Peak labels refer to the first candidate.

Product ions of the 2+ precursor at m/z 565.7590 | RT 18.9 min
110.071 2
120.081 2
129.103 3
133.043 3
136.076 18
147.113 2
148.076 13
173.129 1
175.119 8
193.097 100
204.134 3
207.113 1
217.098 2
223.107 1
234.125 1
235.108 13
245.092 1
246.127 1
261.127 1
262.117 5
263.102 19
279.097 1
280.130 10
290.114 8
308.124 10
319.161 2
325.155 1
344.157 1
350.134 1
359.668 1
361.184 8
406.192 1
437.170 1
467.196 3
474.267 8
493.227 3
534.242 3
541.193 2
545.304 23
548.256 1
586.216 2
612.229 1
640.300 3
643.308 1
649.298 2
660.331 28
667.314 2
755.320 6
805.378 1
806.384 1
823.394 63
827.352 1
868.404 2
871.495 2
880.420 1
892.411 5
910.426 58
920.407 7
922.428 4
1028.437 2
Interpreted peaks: y1 at 175.119; y3 at 361.184; y4 at 474.267; y5 at 545.304; y6 at 660.331; y7 at 823.394; y8 at 910.426; b2 at 308.124; b4 at 586.216; b7 at 827.352; y3-NH3 at 344.157; y6-NH3 at 643.308; y7-H2O at 805.378; y8-H2O at 892.411; b2-H2O at 290.114; a1 at 193.097; a2 at 280.130; YD internal at 279.097; YDA internal at 350.134; imm Y at 136.076
Leading candidate: (cam)-YSYDALGER
Probability: 80%
Neutral mass: 1129.503 Da

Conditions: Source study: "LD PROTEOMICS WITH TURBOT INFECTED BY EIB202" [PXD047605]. Sampled organism(s): Scophthalmus maximus. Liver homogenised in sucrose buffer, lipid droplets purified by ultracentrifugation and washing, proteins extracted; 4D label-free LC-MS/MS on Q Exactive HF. Experimental condition: material: liver lipid droplets; time: 48 hours post-injection; treatment: PBS injection (control). The proteins had been digested by trypsin. Instrument = Q Exactive HF; fragmentation = HCD.